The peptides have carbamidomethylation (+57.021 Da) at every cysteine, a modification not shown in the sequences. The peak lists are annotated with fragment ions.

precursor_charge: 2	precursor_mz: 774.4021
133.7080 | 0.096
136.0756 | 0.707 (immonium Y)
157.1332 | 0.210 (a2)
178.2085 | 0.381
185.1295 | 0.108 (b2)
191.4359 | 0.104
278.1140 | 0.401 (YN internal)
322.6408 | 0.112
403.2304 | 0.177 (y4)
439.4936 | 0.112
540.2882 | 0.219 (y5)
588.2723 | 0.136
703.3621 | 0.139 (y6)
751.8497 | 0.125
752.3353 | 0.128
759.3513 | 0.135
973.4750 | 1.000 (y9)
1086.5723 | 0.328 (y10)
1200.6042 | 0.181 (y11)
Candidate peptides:
1. ALYNLGNVYHAQGK: 99%
Modified residues: none; Formula: C70H106N20O20; Calculated mass: 1546.7892 Da; Share of listed intensity explained: 72%; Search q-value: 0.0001; Observed mass: 1546.790 Da; Residues the ladder does not order: A1-L2, G6-V8, A11-K14

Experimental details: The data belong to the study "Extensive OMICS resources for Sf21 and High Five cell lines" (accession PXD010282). The study covers Spodoptera frugiperda and Trichoplusia ni. The sample: strain: High Five; material: cells; extract: tryptic peptides, high pH reversed-phase prefractionated; method: MaxQuant Andromeda peak list, HCD FTMS. The enzyme used for digestion was trypsin. The software merged each recognised isotope cluster into one peak at charge 1.